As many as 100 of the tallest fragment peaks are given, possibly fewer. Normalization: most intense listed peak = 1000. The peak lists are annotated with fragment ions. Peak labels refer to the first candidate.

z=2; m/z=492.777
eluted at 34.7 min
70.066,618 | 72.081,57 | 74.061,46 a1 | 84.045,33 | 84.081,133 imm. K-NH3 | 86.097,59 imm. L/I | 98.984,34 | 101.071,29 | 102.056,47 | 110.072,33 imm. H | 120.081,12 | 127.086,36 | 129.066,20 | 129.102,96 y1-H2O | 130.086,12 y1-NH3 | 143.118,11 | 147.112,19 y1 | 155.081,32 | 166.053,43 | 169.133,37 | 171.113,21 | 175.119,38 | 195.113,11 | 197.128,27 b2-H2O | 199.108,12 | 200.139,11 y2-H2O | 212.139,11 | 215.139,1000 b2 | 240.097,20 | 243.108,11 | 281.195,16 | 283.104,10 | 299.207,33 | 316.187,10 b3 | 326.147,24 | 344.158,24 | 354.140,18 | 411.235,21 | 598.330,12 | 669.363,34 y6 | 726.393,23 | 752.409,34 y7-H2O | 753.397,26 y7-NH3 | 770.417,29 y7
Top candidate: TLTLHNSAK, 0.85
Elemental formula: C42H73N13O14
Intensity explained: 54%
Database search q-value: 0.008
Species: Homo sapiens
Precursor neutral mass: 983.539 Da

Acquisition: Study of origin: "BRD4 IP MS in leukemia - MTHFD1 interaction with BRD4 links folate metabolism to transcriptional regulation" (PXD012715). Sample species: Homo sapiens. The sample: strain: MV4-11; material: nuclear extract of leukemia cells; treatment: IgG control pull-down; extract: BRD4 immunopurification, on-bead digest. Proteolytic enzyme: trypsin. Instrument: Q Exactive; fragmentation: HCD.